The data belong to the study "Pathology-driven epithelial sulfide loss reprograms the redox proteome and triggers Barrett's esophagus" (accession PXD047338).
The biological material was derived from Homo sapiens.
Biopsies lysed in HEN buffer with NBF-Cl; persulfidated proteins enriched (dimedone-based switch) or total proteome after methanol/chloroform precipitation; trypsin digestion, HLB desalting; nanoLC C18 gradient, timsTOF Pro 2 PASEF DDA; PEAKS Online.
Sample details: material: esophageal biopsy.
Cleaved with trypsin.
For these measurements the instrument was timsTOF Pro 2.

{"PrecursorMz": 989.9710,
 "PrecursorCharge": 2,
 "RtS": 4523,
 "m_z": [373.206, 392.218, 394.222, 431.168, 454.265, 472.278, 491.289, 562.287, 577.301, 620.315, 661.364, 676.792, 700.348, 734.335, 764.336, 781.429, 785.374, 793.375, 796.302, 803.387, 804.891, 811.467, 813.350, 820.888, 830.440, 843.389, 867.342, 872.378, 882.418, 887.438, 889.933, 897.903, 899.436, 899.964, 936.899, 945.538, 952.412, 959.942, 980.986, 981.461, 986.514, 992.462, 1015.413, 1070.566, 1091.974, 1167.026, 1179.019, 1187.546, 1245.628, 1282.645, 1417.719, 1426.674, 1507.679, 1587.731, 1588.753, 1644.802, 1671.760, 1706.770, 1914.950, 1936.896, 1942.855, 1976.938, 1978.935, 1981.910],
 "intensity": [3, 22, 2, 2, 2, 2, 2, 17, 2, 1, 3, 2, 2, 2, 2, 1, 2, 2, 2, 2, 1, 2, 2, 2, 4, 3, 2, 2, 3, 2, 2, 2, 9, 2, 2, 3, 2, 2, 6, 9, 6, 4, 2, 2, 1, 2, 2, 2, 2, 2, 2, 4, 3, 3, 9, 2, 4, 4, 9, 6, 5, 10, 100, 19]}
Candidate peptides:
* TTGIVM[Oxidation]DSGDGVTHTVPIY | 0.90
Modified residues: oxidation on M6
Share of listed intensity explained: 55%
Cleavage: one end was not made by the enzyme
Residues the ladder does not order: T1-I4, M6-D7, S8-D10, G11-V12, T13-T15, P17-I18
Assigned peaks: {"373.206": "b4", "392.218": "y3", "454.265": "b5-18", "472.278": "b5", "491.289": "y4", "734.335": "b7", "785.374": "b16-18(2+)", "830.440": "y7", "899.436": "b18(2+)", "980.986": "precursor-18(2+)", "981.461": "precursor-17(2+)", "986.514": "y9", "1245.628": "y12", "1507.679": "y14", "1587.731": "b16", "1588.753": "y15-18", "1978.935": "precursor"}